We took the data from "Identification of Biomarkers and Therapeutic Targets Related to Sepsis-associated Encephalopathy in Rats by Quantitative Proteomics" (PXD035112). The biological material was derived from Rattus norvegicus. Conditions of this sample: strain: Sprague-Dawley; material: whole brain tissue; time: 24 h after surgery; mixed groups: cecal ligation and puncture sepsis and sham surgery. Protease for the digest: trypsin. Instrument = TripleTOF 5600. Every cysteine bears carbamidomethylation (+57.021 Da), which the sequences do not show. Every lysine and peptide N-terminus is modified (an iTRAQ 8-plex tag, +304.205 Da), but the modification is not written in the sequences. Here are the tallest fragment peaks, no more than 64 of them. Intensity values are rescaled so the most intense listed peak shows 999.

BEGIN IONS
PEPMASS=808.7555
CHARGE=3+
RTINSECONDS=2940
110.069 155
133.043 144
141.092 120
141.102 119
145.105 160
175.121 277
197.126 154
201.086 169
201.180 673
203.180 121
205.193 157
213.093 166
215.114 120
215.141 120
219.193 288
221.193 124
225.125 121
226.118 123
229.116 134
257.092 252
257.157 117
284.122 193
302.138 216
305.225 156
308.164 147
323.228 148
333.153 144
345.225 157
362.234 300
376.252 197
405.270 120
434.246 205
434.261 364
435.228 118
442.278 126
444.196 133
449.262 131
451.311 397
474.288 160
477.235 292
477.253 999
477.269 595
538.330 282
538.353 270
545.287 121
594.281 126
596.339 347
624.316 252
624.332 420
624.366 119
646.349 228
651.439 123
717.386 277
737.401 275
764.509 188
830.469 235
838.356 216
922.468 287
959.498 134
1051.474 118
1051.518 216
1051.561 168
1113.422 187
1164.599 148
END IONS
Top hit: GSASSDLELTEAELATAEAVR
Probability: 0.99
Other candidates: none close
Mods: only the fixed ones
Molecular formula: C94[13C]7H170N27[15N]O40
Theoretical neutral mass: 2423.2334 Da
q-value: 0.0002
Order not fixed by the main ion series: A3-L7, T10-A12, T16-E18, A19-V20
Peaks accounted for: 175.121 -> y1, 345.225 -> y3, 646.349 -> y6, 717.386 -> y7, 830.469 -> y8, 959.498 -> y9, 362.234 -> b1, 449.262 -> b2, 922.468 -> b7, 1051.518 -> b8, 1164.599 -> b9, 257.157 -> y2-NH3